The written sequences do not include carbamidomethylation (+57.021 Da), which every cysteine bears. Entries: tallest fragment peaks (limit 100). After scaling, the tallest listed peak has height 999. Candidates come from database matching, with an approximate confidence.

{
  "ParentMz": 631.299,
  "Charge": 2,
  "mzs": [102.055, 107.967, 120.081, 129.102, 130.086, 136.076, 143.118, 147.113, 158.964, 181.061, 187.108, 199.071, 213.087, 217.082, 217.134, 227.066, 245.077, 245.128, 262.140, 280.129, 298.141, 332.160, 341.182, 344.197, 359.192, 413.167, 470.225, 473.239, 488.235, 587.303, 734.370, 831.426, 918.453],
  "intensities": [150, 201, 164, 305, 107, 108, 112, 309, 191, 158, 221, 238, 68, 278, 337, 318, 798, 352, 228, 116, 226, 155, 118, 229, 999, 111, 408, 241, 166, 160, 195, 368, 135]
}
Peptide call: EDVSPFVEPDK
Match confidence: 0.99
Chemical formula: C56H84N12O21; Monoisotopic mass: 1260.5874 Da; Explained intensity: 84%; Cleavages seen: 9 of 10; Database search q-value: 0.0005; Precursor neutral mass: 1260.583 Da
Labelled peaks: a1 at 102.055 | F immonium at 120.081 | y1-18 at 129.102 | y1-17 at 130.086 | y1 at 147.113 | int. VS at 187.108 | int. PD at 213.087 | a2 at 217.082 | int. PF-28 at 217.134 | b2-18 at 227.066 | b2 at 245.077 | int. PF at 245.128 | y2 at 262.140 | int. SPF at 332.160 | y3-18 at 341.182 | int. PFV at 344.197 | y3 at 359.192 | b4-18 at 413.167 | y4-18 at 470.225 | int. PFVE at 473.239 | y4 at 488.235 | y5 at 587.303 | y6 at 734.370 | y7 at 831.426 | y8 at 918.453

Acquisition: Source organism: Rattus norvegicus. Conditions of this sample: method: nanoLC-MS/MS, data-dependent acquisition, label-free. The protein sample was treated with trypsin for digestion.